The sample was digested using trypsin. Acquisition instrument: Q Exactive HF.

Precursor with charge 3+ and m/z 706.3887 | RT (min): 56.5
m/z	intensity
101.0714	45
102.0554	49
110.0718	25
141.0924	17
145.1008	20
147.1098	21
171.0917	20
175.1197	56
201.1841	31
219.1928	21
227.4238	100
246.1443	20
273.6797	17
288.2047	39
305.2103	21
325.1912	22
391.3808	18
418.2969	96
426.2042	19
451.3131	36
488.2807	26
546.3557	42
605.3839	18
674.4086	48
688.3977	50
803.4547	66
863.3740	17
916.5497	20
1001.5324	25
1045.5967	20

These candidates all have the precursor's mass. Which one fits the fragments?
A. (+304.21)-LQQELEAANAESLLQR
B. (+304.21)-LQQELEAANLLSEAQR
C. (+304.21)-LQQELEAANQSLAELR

Option: C; peptide: (+304.21)-LQQELEAANQSLAELR. Matching b and y ions: 8 for A, 8 for B and 11 for C.

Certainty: 99%
Annotation:
418.2969: b1
803.4547: b4
175.1197: y1
688.3977: y6
102.0554: imm(E)
674.4086: b3
101.0714: imm(Q)
546.3557: b2
288.2047: y2
488.2807: y4
1001.5324: y9
305.2103: intact tag
1045.5967: b6
916.5497: b5